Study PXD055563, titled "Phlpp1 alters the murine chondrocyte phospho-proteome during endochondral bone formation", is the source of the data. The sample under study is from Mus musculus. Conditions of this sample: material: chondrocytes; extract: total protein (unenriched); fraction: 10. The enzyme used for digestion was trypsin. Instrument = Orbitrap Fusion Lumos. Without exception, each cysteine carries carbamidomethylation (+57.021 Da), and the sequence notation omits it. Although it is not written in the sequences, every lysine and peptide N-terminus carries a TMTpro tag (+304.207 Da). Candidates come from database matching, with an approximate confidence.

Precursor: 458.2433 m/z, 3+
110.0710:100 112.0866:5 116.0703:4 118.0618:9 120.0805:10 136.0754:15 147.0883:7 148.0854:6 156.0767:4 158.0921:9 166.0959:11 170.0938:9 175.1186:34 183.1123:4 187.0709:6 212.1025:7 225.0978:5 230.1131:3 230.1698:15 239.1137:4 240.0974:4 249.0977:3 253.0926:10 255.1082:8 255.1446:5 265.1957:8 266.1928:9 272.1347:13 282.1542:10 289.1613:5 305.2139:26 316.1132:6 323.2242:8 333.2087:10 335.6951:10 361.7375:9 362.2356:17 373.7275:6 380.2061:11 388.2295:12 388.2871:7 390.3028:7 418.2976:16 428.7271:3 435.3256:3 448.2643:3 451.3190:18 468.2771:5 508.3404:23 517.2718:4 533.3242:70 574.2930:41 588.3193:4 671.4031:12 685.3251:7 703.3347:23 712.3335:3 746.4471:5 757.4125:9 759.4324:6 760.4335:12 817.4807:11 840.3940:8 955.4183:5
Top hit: IN[Deamidated]HEGEVNR (confidence 0.99)
Modifications: deamidation on N2 | Elemental formula: C51[13C]7H94N16[15N]2O20 | Theoretical neutral mass: 1371.7067 Da | Share of listed intensity explained: 56% | Cleavages seen: 8 of 8 | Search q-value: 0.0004 | Residues whose order the peaks leave open: none
Annotated peaks: 110.0710 -> imm H | 533.3242 -> b2 | 574.2930 -> y5 | 175.1186 -> y1 | 305.2139 -> cleaved tag | 703.3347 -> y6 | 418.2976 -> b1 | 272.1347 -> y2-NH3 | 388.2295 -> y3 | 253.0926 -> internal N[Deamidated]H | 335.6951 -> b3++ | 158.0921 -> y1-NH3 | 840.3940 -> y7 | 390.3028 -> a1 | 685.3251 -> y6-H2O | 316.1132 -> internal EGE | 187.0709 -> internal EG | 225.0978 -> internal N[Deamidated]H-CO | 289.1613 -> y2 | 112.0866 -> imm R-NH3 | 955.4183 -> y8 | 517.2718 -> y4 | 428.7271 -> b5++